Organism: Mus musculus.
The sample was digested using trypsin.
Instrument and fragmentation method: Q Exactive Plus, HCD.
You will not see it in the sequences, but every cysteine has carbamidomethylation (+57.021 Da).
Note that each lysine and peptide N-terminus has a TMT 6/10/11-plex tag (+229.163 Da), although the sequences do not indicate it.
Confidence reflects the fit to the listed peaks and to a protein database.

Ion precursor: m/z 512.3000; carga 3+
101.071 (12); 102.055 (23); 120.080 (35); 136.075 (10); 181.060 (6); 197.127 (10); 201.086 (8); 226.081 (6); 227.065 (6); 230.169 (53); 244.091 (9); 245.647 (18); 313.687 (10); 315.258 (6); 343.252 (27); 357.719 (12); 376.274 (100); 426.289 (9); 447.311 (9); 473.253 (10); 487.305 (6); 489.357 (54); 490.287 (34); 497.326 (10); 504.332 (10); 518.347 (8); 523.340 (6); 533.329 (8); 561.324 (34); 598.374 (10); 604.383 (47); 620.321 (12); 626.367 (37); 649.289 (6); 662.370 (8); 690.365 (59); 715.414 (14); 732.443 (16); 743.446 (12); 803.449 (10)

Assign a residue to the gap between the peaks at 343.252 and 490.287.
Difference 147.035, in line with methionine (M) with oxidation (residue mass 147.035).

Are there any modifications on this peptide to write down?
Yes, oxidation on M2.

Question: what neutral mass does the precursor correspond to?
The expression (m/z − 1.00728) × 3 evaluates to 1533.878 Da.

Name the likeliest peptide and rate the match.
LM(ox)AEIQDLK, near certain

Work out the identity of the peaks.
376.27 [y1], 489.36 [y2], 604.38 [y3], 732.44 [y4], 343.25 [b1], 490.29 [b2], 561.32 [b3], 690.37 [b4], 803.45 [b5], 715.41 [y4-NH3], 357.72 [y4-H2O²⁺], 426.29 [b2-CH4SO], 497.33 [b3-CH4SO], 626.37 [b4-CH4SO], 315.26 [a1], 533.33 [a3], 662.37 [a4], 201.09 [int AE], 244.09 [int QD], 101.07 [imm(Q)], 102.06 [imm(E)], 230.17 [intact tag]

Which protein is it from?
THO complex subunit 5 homolog (Thoc5, Q8BKT7), residues 65 to 73.

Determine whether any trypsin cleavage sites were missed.
There are none.